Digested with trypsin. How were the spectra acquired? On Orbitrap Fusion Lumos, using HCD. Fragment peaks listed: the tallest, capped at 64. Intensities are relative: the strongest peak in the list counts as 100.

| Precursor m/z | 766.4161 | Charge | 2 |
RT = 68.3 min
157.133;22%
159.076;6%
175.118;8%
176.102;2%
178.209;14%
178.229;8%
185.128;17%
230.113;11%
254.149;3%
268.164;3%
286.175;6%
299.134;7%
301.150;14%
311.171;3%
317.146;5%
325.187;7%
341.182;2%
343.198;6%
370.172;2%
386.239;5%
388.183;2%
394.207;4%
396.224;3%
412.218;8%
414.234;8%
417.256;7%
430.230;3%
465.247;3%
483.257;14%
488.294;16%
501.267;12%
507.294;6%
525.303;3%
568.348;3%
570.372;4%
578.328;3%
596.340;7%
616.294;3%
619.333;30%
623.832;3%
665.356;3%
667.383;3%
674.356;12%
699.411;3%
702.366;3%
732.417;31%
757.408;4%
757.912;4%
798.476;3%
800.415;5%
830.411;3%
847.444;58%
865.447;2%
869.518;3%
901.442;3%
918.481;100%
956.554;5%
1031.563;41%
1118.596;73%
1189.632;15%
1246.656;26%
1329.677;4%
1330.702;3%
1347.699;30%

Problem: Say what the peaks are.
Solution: 175.118: y1 +R | 417.256: y2 +K[GG] | 488.294: y3 +A | 619.333: y4 +M | 732.417: y5 +I | 847.444: y6 +D | 918.481: y7 +A | 1031.563: y8 +L | 1118.596: y9 +S | 1189.632: y10 +A | 1246.656: y11 +G | 623.832: y11++ | 1347.699: y12 +T | 674.356: y12++ | 185.128: b2 +AI | 286.175: b3 +T | 343.198: b4 +G | 414.234: b5 +A | 501.267: b6 +S | 800.415: b9 +LAD | 830.411: y6-NH3 | 665.356: y12-H2O++ | 268.164: b3-H2O | 325.187: b4-H2O | 396.224: b5-H2O | 483.257: b6-H2O | 596.340: b7-H2O | 157.133: a2 | 386.239: a5 | 757.408: p-H2O++ | 159.076: int. TG | 230.113: int. TGA | 317.146: int. TGAS | 757.912: p-H2O++ 13C

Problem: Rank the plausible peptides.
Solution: AITGASLADIMAK[GG]R
Conf.: 99%
Close rivals: n/a

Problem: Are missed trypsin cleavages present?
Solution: Missed cleavages: none.

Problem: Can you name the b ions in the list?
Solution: b2, b3, b4, b5, b6 and b9.

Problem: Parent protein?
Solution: Large ribosomal subunit protein eL24 (RPL24, P83731), residues 81 to 94.